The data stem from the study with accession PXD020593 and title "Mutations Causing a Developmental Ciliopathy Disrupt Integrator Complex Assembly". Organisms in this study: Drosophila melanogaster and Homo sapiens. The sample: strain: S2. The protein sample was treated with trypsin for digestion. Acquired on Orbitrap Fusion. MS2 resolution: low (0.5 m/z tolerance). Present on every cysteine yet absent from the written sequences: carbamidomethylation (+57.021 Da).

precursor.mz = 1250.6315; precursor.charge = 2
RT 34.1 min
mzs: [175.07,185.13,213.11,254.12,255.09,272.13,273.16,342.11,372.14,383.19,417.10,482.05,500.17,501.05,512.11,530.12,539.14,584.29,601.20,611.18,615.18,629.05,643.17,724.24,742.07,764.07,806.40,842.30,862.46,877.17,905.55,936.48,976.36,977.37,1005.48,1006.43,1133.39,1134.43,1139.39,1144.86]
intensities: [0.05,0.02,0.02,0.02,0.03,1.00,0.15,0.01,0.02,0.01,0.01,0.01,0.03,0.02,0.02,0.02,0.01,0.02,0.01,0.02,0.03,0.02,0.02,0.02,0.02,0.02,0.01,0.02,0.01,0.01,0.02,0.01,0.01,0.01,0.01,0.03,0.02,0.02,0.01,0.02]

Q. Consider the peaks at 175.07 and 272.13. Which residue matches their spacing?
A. The spacing comes out at 97.06. That corresponds to proline (P), residue mass 97.05.

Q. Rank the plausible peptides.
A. VLGTEELYAYLDKYNIDLDPR (99%)

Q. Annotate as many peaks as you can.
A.
y1	175.07
b2	213.11
y2-NH3	255.09
y2	272.13
b6-H2O	611.18
y5	615.18
b7-H2O	724.24
y7	842.30
y19²⁺	1144.86

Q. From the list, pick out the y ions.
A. y1, y2, y5, y7 and y19.

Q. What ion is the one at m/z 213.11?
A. Assignment for m/z 213.11: b2, i.e. the first 2 residues (VL), charge 1+.

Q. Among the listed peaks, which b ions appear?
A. b2.

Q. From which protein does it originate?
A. Casein kinase II subunit alpha (CkIIalpha, P08181, Drosophila melanogaster), residues 246 to 266.